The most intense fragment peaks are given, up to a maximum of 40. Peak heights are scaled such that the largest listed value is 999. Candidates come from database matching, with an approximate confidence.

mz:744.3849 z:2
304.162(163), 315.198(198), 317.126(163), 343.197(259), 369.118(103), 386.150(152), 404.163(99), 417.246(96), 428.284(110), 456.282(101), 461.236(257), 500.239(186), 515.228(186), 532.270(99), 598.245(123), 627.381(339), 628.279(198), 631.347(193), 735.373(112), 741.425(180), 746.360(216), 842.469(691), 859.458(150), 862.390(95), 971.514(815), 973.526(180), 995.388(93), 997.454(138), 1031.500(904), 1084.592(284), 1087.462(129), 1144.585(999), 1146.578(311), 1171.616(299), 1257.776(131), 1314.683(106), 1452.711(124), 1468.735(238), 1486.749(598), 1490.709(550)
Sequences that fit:
1. MNASIETNPLLER, confident
Mods: none
Monoisotopic mass: 1486.7450 Da
Error: +6.9 ppm
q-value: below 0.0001
Precursor neutral mass: 1486.755 Da
Fragment annotation: 304.162 (y_2) | 317.126 (b_3) | 386.150 (b_4-H2O) | 404.163 (b_4) | 417.246 (y_3) | 627.381 (y_5) | 628.279 (b_6-H2O) | 735.373 (precursor-H2O++) | 741.425 (y_6) | 842.469 (y_7) | 971.514 (y_8) | 1084.592 (y_9) | 1171.616 (y_10)
Likely also present: TAGILGDDLAVNAEK/2 at m/z 743.90, with 343.197 (b_4) | 456.282 (b_5) | 461.236 (y_4) | 1031.500 (y_10) | 1144.585 (y_11) | 1314.683 (y_13)

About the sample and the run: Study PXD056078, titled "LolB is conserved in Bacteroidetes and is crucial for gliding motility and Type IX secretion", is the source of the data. Organism: Flavobacterium johnsoniae. Digestion protease: trypsin. The mass spectrometer was timsTOF Pro.